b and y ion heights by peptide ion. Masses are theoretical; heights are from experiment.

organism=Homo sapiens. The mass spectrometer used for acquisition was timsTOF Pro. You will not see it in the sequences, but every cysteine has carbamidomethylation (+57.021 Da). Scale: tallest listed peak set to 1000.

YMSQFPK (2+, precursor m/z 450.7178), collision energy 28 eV
737.365 = 1000 y6
391.234 = 454 y3
295.111 = 423 b2
244.166 = 408 y2
606.325 = 142 y5

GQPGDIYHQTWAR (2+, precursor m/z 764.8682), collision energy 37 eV
661.342 = 1000 y5
1246.596 = 917 y10
798.401 = 869 y6
1074.548 = 774 y8
731.336 = 762 b7
961.464 = 750 y7
1343.649 = 690 y11
996.453 = 607 b9
1189.575 = 571 y9
533.283 = 536 y4

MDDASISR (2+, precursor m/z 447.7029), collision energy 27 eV
763.358 = 1000 y7
533.304 = 958 y5
462.267 = 505 y4
362.102 = 495 b3
375.235 = 473 y3
648.331 = 436 y6

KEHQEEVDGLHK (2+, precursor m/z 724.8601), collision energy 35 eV
652.305 = 1000 b5
797.415 = 835 y7
781.348 = 617 b6
1054.516 = 591 y9
523.262 = 557 b4
995.443 = 513 b8
1320.618 = 469 y11
1191.575 = 461 y10
1165.548 = 443 b10
926.458 = 400 y8
454.277 = 87 y4

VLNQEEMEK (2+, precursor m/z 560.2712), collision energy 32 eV
907.383 = 1000 y7
665.281 = 766 y5
793.340 = 390 y6
1020.467 = 390 y8
276.155 = 378 y2
407.196 = 373 y3
327.203 = 366 b3
584.304 = 241 b5
455.261 = 227 b4
536.238 = 217 y4
713.346 = 212 b6
973.430 = 141 b8

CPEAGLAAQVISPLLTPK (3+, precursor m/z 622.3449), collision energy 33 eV
699.313 = 1000 b7
458.170 = 693 b4
244.166 = 676 y2
628.276 = 655 b6
387.133 = 504 b3
898.409 = 407 b9
668.434 = 370 y6
868.550 = 349 y8
997.477 = 336 b10
755.466 = 323 y7
515.192 = 269 b5
770.350 = 206 b8
967.619 = 122 y9

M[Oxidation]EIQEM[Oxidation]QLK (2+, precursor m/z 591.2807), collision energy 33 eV
277.085 = 1000 b2
905.476 = 790 y7
388.255 = 782 y3
792.392 = 689 y6
664.333 = 672 y5
390.169 = 538 b3
535.291 = 504 y4
794.306 = 479 b6
1034.519 = 311 y8

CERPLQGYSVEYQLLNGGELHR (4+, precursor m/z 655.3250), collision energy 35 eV
392.692 = 1000 b6++
1008.559 = 721 y9
668.347 = 607 y6
543.234 = 515 b4
421.203 = 437 b7++
714.865 = 432 y12++
650.344 = 428 y11++
782.390 = 419 y7
546.251 = 358 b9++
1091.494 = 341 b9
841.398 = 288 b7
656.318 = 266 b5
784.377 = 266 b6
1004.462 = 266 b8
1482.668 = 249 b12
1190.562 = 214 b10
611.326 = 197 y5
446.182 = 192 b3
895.474 = 131 y8